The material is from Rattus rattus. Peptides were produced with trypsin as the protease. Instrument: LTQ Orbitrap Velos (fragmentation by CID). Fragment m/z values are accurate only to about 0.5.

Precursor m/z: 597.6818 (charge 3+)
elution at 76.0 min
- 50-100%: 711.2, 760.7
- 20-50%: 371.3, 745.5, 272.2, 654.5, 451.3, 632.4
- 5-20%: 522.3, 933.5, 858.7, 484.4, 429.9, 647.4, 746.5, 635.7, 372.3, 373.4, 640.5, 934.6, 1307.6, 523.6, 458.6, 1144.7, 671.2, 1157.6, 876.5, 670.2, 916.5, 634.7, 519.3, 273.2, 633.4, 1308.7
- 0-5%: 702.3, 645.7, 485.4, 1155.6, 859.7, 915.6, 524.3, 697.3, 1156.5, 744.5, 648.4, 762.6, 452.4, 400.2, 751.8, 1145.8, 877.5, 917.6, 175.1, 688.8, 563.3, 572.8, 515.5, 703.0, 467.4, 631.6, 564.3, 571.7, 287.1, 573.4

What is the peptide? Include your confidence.
[+304.2054]-DVLLLGNDYIVPR - 0.99

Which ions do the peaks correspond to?
175.1 → y1
272.2 → y2
371.3 → y3
484.4 → y4
647.4 → y5
762.6 → y6
876.5 → y7
933.5 → y8
519.3 → b2
632.4 → b3
745.5 → b4
858.7 → b5
915.6 → b6
1144.7 → b8
1307.6 → b9
654.5 → b9 2+
711.2 → b10 2+
760.7 → b11 2+
916.5 → y8-NH3
429.9 → y7-H2O 2+ or b5 2+
372.3 → y3 13C
485.4 → y4 13C
633.4 → b3 13C
648.4 → y5 13C
746.5 → b4 13C
859.7 → b5 13C
877.5 → y7 13C
917.6 → y8-NH3 13C
934.6 → y8 13C
1145.8 → b8 13C
1308.7 → b9 13C

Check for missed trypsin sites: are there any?
Missed cleavages: none.

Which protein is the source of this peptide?
Hepatocyte nuclear factor 4-alpha (Hnf4a, P22449, Rattus norvegicus), residues 241 to 253 (not unique: other genes encoding it, 1).

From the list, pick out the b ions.
b2, b3, b4, b5, b6, b8, b9, b10 and b11.